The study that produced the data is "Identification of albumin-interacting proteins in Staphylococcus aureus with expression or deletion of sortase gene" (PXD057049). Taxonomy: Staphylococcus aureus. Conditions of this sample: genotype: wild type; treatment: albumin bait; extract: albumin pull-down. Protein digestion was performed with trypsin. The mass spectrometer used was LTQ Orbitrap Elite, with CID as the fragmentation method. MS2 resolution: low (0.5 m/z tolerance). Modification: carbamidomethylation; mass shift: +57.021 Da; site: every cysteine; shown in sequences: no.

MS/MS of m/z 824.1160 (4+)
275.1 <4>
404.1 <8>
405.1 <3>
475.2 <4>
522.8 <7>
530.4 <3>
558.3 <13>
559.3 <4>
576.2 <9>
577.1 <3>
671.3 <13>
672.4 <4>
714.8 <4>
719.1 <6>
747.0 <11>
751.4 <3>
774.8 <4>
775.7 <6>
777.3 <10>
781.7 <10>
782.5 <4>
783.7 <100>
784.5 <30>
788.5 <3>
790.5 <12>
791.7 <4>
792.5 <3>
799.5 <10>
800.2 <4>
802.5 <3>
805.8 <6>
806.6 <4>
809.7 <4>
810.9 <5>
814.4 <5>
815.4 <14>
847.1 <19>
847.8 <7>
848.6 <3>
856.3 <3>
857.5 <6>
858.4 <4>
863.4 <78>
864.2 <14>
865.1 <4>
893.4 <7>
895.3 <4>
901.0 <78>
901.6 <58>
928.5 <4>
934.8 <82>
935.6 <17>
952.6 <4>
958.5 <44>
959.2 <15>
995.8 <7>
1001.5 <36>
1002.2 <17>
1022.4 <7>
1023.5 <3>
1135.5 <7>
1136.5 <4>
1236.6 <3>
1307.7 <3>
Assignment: unassigned
Precursor neutral mass: 3292.435 Da